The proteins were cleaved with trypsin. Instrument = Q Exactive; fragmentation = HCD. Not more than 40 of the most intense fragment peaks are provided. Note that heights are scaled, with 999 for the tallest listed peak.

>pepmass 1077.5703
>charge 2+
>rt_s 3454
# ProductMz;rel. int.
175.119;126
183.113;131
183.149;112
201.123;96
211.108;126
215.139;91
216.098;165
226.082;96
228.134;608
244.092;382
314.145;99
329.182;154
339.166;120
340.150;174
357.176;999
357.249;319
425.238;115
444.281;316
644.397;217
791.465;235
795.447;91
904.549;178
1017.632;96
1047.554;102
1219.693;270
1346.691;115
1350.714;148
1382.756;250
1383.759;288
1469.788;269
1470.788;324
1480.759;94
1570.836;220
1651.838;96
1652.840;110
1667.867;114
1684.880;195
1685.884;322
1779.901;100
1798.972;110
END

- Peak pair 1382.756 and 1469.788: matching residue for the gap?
  Observed 87.032, residue mass 87.032, matched to serine (S).

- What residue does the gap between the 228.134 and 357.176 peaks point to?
  Measured gap 129.042 versus residue mass 129.043: a match to glutamate (E).

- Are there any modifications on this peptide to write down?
  No, nothing to report.

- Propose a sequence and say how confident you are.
  - INELNTSYSDIIFSLSPIK (confidence 0.99)

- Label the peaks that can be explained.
  183.113 internal SL-H2O, 201.123 internal SL, 211.108 b2-NH3, 216.098 internal NT, 226.082 internal NE-H2O, 228.134 b2, 244.092 internal NE, 329.182 a3, 339.166 b3-H2O, 340.150 b3-NH3, 357.176 b3, 357.249 y3, 444.281 y4, 644.397 y6, 791.465 y7, 904.549 y8, 1017.632 y9, 1219.693 y11, 1382.756 y12, 1383.759 y12 isotope, 1469.788 y13, 1470.788 y13 isotope, 1570.836 y14, 1684.880 y15, 1685.884 y15 isotope

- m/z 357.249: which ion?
  Identity of m/z 357.249: y3 - the last 3 residues (PIK), charge 1+.

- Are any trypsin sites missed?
  Missed cleavages: none.

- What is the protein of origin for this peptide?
  Lipid II isoglutaminyl synthase (glutamine-hydrolyzing) subunit MurT (murT, A3DCJ9, Acetivibrio thermocellus), residues 249 to 267.

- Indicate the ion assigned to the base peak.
  Assignment for m/z 357.176: b3, i.e. the first 3 residues (INE), charge 1+.